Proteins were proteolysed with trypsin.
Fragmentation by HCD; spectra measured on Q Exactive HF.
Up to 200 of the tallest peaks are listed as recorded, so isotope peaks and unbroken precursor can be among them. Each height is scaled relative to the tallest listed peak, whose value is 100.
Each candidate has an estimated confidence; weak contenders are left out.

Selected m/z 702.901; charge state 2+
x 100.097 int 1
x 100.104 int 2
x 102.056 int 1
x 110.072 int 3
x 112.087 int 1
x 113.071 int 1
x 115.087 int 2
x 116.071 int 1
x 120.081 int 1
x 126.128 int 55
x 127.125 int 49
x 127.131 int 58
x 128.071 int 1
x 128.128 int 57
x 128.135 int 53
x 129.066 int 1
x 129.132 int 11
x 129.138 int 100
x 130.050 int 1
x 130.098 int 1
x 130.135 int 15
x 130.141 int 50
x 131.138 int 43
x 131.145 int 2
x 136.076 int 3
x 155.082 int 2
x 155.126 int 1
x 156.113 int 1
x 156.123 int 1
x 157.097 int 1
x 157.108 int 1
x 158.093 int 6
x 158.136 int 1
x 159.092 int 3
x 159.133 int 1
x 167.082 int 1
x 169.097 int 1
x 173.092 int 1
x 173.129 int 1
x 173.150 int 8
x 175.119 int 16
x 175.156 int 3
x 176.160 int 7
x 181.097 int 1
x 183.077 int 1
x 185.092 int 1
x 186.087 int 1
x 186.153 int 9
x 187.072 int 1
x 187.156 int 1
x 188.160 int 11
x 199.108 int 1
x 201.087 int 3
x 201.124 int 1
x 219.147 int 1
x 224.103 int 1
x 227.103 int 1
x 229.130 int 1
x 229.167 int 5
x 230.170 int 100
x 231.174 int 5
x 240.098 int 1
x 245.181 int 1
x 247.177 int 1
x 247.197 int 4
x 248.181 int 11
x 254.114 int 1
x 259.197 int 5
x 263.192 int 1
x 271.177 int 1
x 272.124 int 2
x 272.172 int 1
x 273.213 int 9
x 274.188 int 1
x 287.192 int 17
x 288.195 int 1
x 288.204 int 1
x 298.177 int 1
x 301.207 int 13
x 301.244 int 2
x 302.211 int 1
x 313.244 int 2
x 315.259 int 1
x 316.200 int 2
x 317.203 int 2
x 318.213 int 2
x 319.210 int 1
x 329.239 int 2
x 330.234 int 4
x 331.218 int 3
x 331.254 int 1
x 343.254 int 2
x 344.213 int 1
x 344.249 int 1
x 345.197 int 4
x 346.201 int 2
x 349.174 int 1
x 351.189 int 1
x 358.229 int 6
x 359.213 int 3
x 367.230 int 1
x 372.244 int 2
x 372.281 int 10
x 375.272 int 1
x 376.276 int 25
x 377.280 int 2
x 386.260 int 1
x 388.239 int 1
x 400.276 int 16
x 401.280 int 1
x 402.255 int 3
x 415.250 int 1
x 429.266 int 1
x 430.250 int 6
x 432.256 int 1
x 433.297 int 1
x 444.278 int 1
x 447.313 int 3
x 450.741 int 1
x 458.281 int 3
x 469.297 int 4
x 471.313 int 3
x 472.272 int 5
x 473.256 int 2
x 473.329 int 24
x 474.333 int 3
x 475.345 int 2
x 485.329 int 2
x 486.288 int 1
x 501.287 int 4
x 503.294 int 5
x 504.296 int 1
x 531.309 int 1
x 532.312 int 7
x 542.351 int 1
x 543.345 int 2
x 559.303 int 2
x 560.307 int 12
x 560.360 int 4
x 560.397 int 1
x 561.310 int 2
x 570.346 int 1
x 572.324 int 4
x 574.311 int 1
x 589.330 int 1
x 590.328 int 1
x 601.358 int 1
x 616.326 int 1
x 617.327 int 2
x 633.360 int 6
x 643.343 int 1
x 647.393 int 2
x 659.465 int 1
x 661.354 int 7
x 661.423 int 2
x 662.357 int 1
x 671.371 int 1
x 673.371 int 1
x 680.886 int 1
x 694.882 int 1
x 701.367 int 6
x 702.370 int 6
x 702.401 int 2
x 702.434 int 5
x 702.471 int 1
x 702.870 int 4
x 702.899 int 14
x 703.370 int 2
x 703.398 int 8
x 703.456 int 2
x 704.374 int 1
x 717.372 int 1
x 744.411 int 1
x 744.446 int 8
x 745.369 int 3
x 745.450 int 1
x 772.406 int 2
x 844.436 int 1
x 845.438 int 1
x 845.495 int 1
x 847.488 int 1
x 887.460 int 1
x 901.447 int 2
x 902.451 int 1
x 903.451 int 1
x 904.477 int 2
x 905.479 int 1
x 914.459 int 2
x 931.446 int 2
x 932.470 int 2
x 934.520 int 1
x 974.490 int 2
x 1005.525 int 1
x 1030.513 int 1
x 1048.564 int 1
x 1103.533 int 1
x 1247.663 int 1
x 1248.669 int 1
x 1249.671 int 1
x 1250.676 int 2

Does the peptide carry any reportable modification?
Yes, the following: a TMT 6/10/11-plex tag on the N-terminus, carbamidomethylation on C3 and a TMT 6/10/11-plex tag on K9.

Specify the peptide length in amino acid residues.
A total of 9 residues.

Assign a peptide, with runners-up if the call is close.
(+229.16)-GLC(+57.02)TPSSPK(+229.16) [high, 99%]

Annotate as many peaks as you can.
129.14 reporter
230.17 whole tag
127.13 reporter
128.13 reporter
126.13 reporter
128.14 reporter
130.14 reporter
127.13 reporter
131.14 reporter
376.28 y1
473.33 y2
287.19 b1
400.28 b2
130.14 reporter
702.90 prec^2
560.31 b3
129.13 reporter
372.28 a2
703.40 prec^2 M+1
744.45 y5
532.31 a3
661.35 b4
633.36 a4
231.17 whole tag M+1
259.20 a1
560.36 y3
474.33 y2 M+1
904.48 a7
131.15 reporter
377.28 y1 M+1
272.12 internal PSS
647.39 y4
932.47 b7
914.46 b7-18
561.31 b3 M+1
643.34 b4-18
662.36 b4 M+1
845.44 b6
254.11 internal PSS-18
745.45 y5 M+1
542.35 y3-18
845.50 y6
288.20 b1 M+1
1005.53 y7
905.48 a7 M+1
401.28 b2 M+1

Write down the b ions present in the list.
b1, b2, b3, b4, b6 and b7.

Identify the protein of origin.
H(+)-exporting diphosphatase (EMIHUDRAFT_439740, R1DXH8), residues 66 to 74.

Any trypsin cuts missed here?
None present.

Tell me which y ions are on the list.
y1, y2, y3, y4, y5, y6 and y7.